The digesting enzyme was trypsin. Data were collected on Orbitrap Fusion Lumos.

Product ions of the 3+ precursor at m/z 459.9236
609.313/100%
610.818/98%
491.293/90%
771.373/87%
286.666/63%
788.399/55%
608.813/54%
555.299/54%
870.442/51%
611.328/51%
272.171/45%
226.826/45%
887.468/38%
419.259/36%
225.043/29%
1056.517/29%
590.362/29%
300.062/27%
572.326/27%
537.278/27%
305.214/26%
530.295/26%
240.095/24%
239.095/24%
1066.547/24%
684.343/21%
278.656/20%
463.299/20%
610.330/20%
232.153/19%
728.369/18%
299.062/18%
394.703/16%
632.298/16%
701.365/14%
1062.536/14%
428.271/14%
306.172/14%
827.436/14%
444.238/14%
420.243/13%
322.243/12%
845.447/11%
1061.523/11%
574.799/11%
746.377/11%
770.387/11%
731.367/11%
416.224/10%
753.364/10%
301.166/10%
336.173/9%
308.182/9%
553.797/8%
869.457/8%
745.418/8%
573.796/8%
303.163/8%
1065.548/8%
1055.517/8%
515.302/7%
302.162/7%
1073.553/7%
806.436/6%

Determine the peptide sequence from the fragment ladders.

Precursor (3+) at m/z 459.9236: neutral mass 1376.749 Da.

y series read C-terminus first; origin at water plus a proton (19.018):
y2 272.171: +253.153 = possibly P + R (order not shown)
y3 428.271: +156.100 = R
y4 515.302: +87.031 = S
y5 572.326: +57.024 = G
y6 701.365: +129.039 = E
y7 788.399: +87.034 = S
y8 887.468: +99.069 = V
Intact peptide (MH+) less the final y ion: 490.29 = W with the terminal +304.21

b-ion ladder, read starting at the N-terminus, from a single proton (1.007):
b1 491.293: +490.286 = W with the terminal +304.21
b2 590.362: +99.069 = V
b4 806.436: +216.074 = possibly C + L/I, or D + T, or E + S (order not shown)

What the steps support is (tmtpro)-WVSEGSR[gap 253.153]; they leave the rest open.

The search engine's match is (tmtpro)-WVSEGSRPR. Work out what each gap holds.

- PR: calculated 253.154, observed 253.153
Whole peptide: calculated 1376.749 Da, measured 1376.749.

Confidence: confident, 99%
Peaks accounted for:
b1	491.293
y7-NH3	771.373
y5++	286.666
y7	788.399
y5-NH3	555.299
y8-NH3	870.442
y2	272.171
y8	887.468
b2	590.362
y5	572.326
whole tag	305.214
y6-NH3	684.343
a1	463.299
y7++	394.703
y6	701.365
y3	428.271
y8++	444.238
b5-H2O	845.447
y7-H2O	770.387
b7++	553.797
y8-H2O	869.457
y4	515.302
b4	806.436